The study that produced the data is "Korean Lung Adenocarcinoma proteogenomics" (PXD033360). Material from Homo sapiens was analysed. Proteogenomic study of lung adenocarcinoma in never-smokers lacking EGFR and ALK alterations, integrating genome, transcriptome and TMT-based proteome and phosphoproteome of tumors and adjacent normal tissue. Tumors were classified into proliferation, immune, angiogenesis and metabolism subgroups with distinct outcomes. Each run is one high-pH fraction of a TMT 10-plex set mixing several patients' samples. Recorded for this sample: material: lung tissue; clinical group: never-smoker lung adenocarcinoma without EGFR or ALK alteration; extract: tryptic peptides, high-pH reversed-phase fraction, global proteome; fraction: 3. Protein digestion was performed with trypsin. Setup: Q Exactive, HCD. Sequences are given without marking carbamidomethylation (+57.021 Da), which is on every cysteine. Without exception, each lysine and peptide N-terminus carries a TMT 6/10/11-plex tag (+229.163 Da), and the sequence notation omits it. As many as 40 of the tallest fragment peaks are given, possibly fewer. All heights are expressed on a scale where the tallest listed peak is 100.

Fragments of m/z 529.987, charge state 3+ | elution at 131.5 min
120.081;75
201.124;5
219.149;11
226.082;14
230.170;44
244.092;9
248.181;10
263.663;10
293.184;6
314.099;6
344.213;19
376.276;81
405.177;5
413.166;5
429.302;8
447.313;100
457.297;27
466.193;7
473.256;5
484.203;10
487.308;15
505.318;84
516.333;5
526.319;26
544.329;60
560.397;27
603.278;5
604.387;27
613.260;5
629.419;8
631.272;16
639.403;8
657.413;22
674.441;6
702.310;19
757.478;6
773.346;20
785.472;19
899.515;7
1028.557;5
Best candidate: NLSLQNEIAK
Est. probability: 99%
Not ruled out: nothing close
Modifications: only the fixed ones
Formula: C64[13C]8H124N16[15N]2O21
Monoisotopic mass: 1586.9398 Da
Matched intensity: 59%
Neutral mass: 1586.939 Da
Residues the ladder does not order: none
Annotation: [(376.276, "y1"), (447.313, "y2"), (560.397, "y3"), (344.213, "b1"), (457.297, "b2"), (544.329, "b3"), (657.413, "b4"), (785.472, "b5"), (899.515, "b6"), (1028.557, "b7"), (526.319, "b3-H2O"), (639.403, "b4-H2O"), (429.302, "a2"), (516.333, "a3"), (629.419, "a4"), (757.478, "a5"), (201.124, "int LS"), (226.082, "int NE-H2O"), (244.092, "int NE"), (230.170, "tag ion")]